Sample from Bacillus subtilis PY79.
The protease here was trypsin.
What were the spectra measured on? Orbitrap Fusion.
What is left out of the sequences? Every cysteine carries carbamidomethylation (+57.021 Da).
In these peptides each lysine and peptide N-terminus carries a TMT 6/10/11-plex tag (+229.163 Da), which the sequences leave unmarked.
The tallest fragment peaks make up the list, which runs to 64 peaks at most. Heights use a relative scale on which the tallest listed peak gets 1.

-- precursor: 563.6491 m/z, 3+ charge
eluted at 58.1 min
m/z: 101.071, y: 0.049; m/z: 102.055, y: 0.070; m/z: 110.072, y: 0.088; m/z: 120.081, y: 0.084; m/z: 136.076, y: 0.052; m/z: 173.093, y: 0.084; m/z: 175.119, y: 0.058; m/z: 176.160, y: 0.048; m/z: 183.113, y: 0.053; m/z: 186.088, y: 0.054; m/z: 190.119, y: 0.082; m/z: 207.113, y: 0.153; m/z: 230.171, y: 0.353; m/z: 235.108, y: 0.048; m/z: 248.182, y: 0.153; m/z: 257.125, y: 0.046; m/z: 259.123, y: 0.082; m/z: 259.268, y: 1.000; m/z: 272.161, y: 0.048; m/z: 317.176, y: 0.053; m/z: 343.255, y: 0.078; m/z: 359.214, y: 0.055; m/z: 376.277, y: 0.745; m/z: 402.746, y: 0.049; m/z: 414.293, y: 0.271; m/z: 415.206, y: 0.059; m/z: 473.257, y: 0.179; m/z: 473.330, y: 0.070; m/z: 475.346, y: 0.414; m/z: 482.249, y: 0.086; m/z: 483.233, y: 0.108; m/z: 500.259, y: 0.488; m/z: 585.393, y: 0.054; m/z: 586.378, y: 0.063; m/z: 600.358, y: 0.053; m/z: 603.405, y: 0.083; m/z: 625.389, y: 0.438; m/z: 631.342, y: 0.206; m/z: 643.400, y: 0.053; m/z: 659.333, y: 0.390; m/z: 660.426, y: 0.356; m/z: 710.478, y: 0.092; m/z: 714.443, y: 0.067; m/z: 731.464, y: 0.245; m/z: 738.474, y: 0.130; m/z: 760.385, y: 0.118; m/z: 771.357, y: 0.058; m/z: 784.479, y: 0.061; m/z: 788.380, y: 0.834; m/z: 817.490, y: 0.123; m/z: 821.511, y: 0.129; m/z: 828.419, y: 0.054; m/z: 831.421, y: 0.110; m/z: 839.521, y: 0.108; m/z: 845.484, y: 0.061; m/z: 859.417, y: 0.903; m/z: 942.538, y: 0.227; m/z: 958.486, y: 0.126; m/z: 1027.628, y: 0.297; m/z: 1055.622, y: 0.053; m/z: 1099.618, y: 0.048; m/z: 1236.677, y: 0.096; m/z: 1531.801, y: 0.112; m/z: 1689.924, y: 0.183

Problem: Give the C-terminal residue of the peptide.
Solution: K = lysine.

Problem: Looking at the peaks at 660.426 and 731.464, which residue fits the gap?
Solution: The residue matching the gap of 71.038 is alanine (A), residue mass 71.037.

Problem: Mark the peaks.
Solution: Q immonium (101.071); E immonium (102.055); internal-GQ (186.088); whole tag (230.171); internal-AGQ (257.125); b(1) (359.214); y(1) (376.277); b(2) (473.257); y(2) (475.346); y(3)-18 (585.393); y(3)-17 (586.378); y(3) (603.405); a(3) (631.342); y(4)-17 (643.400); b(3) (659.333); y(4) (660.426); y(5)-17 (714.443); y(5) (731.464); a(4) (760.385); b(4)-17 (771.357); b(4) (788.380); a(5) (831.421); b(5) (859.417); b(6) (958.486)

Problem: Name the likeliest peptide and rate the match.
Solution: ENWEAVAGQVK (prob. 99%)

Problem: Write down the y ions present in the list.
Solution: y1, y2, y3, y4 and y5.

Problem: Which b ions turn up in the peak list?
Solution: b1, b2, b3, b4, b5 and b6.

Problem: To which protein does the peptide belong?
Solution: Probable quorum-quenching lactonase YtnP (ytnP, O34760), residues 161 to 171.

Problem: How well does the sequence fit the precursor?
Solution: The calculated m/z equals 563.6506; accordingly, the error equals -2.6 ppm.